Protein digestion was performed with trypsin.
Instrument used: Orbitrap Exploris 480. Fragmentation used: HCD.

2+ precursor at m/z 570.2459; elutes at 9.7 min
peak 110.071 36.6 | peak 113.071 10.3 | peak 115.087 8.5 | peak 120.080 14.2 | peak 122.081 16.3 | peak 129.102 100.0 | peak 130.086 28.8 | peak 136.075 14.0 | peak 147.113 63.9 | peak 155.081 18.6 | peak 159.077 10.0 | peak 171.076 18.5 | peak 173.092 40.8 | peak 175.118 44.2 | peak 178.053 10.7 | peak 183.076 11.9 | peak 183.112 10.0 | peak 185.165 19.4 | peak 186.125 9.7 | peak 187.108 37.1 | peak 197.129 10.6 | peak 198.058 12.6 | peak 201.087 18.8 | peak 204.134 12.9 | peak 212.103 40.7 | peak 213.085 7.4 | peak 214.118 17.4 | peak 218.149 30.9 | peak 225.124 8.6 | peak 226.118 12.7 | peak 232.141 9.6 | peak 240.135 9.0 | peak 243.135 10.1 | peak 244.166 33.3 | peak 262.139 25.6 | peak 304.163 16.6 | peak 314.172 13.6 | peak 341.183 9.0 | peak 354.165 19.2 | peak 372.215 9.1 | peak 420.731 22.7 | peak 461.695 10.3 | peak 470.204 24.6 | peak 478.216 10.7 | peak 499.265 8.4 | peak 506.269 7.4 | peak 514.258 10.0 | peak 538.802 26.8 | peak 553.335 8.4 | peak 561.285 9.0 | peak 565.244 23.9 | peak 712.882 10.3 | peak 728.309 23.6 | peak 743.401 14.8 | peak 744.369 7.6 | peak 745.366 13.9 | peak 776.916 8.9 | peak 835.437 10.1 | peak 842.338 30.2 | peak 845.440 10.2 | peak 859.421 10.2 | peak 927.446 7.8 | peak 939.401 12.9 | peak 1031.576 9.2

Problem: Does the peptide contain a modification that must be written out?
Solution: Negative.

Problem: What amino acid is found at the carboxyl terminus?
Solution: That is lysine (K).

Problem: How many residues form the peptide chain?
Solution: The peptide is 10 residues long.

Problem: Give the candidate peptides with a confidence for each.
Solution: EAPNYSTDDK
Confidence: almost certain, 99%

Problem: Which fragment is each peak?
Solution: 129.10 [y1-18]; 130.09 [y1-17]; 136.08 [imm Y]; 147.11 [y1]; 173.09 [a2]; 183.08 [b2-18]; 201.09 [b2]; 262.14 [y2]; 461.70 [y8-17^2+]; 470.20 [y8^2+]; 478.22 [y4]; 565.24 [y5]; 728.31 [y6]; 842.34 [y7]; 939.40 [y8]